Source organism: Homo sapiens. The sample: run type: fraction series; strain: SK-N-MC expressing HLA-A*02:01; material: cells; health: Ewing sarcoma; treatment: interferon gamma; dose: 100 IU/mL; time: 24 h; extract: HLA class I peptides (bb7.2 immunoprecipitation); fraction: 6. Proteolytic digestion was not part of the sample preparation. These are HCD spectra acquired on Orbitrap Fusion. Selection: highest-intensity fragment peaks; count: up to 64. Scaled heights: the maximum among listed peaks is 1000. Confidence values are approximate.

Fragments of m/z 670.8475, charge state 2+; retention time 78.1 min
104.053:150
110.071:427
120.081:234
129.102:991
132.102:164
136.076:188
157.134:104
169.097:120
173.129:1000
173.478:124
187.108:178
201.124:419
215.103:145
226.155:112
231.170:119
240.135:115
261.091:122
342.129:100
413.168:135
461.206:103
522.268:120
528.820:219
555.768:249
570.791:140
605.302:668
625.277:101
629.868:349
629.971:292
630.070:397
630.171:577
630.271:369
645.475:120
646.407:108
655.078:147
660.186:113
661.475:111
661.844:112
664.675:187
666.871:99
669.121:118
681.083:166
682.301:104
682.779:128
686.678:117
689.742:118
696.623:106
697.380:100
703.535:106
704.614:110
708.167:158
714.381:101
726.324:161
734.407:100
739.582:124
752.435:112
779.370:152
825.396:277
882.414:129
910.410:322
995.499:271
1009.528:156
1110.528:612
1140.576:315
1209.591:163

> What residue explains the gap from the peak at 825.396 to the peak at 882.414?
A difference of 57.018 is observed; it matches glycine (G), residue mass 57.021.

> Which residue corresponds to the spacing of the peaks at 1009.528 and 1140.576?
The observed gap, 131.048, agrees with the residue mass of methionine (M), 131.040.

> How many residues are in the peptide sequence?
A total of 12 residues.

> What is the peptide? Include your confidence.
  SLMEQHVGIDVL [almost certain, 99%]

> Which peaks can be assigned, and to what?
104.053 M immonium
110.071 H immonium
132.102 y1
173.129 a2
187.108 int(DV-CO)
201.124 b2
215.103 int(DV)
231.170 y2
261.091 int(ME)
461.206 b4
555.768 b10²⁺
570.791 y10²⁺
605.302 b11²⁺
661.844 parent-H2O²⁺
726.324 b6
752.435 y7
825.396 b7
882.414 b8
995.499 b9
1009.528 y9
1110.528 b10
1140.576 y10
1209.591 b11

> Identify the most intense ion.
It is a2 at m/z 173.129: the first 2 residues (SL), charge 1+, minus CO.

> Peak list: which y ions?
y1, y2, y7, y9 and y10.

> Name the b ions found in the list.
b2, b4, b6, b7, b8, b9, b10 and b11.